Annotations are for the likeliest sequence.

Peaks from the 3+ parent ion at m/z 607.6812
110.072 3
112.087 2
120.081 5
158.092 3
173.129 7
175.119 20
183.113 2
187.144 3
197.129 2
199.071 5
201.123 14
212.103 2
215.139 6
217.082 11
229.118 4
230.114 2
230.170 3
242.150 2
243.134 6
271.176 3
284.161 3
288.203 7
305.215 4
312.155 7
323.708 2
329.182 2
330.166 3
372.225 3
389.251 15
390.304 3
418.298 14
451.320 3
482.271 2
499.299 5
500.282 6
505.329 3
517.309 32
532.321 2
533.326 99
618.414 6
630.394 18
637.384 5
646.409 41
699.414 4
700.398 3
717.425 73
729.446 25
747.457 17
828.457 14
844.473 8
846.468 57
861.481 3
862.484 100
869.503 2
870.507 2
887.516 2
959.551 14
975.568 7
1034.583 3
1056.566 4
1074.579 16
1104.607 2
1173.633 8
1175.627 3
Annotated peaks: 112.087 -> immonium R-NH3, 158.092 -> y1-NH3, 173.129 -> int. SI-CO, 175.119 -> y1, 183.113 -> int. SI-H2O, 187.144 -> int. IT-CO, 197.129 -> int. IT-H2O, 199.071 -> int. TD-H2O, 201.123 -> int. SI, 212.103 -> int. QT-H2O, 215.139 -> int. IT, 217.082 -> int. TD, 229.118 -> int. DI, 230.114 -> int. QT, 242.150 -> int. IQ, 243.134 -> int. LE, 271.176 -> y2-NH3, 288.203 -> y2, 305.215 -> cleaved tag, 312.155 -> int. DIT-H2O, 329.182 -> int. SIQ, 330.166 -> int. DIT, 372.225 -> y3-NH3, 389.251 -> y3, 390.304 -> a1, 418.298 -> b1, 499.299 -> y4-H2O, 500.282 -> y4-NH3, 505.329 -> a2, 517.309 -> y4, 533.326 -> b2, 618.414 -> a3, 630.394 -> y5, 646.409 -> b3, 699.414 -> y6-H2O, 700.398 -> y6-NH3, 717.425 -> y6, 729.446 -> b4-H2O, 747.457 -> b4, 828.457 -> y7-H2O, 844.473 -> b5-H2O, 846.468 -> y7, 862.484 -> b5, 959.551 -> y8, 975.568 -> b6, 1056.566 -> y9-H2O, 1074.579 -> y9, 1104.607 -> b7, 1173.633 -> b8-H2O, 1175.627 -> y10
Proposed sequence: (+304.21)-LDITDLESIQTLR
Estimated probability: 99%
Mods: a TMTpro tag on the N-terminus
Theoretical neutral mass: 1820.0216 Da
Bonds covered: 12 of 12
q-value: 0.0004
Protein match: carbonyl reductase (NADPH) (LOC103066276, A0A9F2N6T7)
Protein's organism: Python bivittatus
Precursor neutral mass: 1820.022 Da

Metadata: The sample material stems from Python bivittatus. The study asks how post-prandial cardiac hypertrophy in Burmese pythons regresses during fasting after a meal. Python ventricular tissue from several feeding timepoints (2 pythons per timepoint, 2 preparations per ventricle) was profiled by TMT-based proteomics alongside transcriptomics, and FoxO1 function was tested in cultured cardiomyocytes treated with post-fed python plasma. Ventricle lysed in SDS buffer, reduced/alkylated, SP3 digestion with Lys-C/trypsin, TMTpro 16-plex labelling, high-pH reversed-phase fractionation into 12 fractions, nano C18 LC on Q Exactive HF-X, HCD MS2 data-dependent top-15. Conditions of this sample: material: heart ventricle tissue; mixed: pooled feeding timepoints (TMT multiplex). enzyme=trypsin. Spectra were acquired on Q Exactive HF-X. Where isotope peaks gave a fragment's charge, it was converted to its singly charged m/z.